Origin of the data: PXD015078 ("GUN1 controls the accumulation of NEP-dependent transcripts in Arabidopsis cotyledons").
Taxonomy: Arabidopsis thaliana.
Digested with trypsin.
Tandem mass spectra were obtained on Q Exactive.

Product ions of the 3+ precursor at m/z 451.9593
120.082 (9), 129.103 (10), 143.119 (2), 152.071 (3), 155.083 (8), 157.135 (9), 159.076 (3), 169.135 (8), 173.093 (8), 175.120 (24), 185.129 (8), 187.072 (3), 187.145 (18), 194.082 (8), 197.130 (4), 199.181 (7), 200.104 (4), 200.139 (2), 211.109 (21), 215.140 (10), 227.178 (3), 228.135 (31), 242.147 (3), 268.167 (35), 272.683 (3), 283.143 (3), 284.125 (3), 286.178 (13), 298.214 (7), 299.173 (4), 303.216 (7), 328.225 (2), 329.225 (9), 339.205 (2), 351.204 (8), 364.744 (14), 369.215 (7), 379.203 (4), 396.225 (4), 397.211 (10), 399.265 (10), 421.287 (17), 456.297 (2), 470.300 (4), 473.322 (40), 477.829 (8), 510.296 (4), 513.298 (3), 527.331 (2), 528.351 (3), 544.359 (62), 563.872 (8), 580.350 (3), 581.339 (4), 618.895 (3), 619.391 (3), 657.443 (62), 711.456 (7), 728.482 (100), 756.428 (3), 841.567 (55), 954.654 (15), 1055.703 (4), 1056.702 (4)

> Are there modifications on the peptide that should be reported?
No.

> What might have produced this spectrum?
VQATLLALAGLKR - firm, 99%

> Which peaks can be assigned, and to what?
internal AT-H2O = 155.083, internal LA-CO = 157.135, internal AT = 173.093, y1 = 175.120, internal LA = 185.129, internal TL-CO = 187.145, internal TL-H2O = 197.130, internal LL-CO = 199.181, internal QA = 200.104, a2 = 200.139, b2-NH3 = 211.109, internal TL = 215.140, internal LL = 227.178, b2 = 228.135, internal ATL-H2O = 268.167, y5++ = 272.683, internal ATL = 286.178, internal LLA = 298.214, b3 = 299.173, y2 = 303.216, internal TLL = 328.225, y6++ = 329.225, y7++ = 364.744, internal ATLL = 399.265, y8++ = 421.287, y4-NH3 = 456.297, y4 = 473.322, y9++ = 477.829, y5-NH3 = 527.331, y10++ = 528.351, y5 = 544.359, y11++ = 563.872, y12-H2O++ = 618.895, y12-NH3++ = 619.391, y6 = 657.443, y7-NH3 = 711.456, y7 = 728.482, y8 = 841.567, y9 = 954.654, y10 = 1055.703, y10 iso1 = 1056.702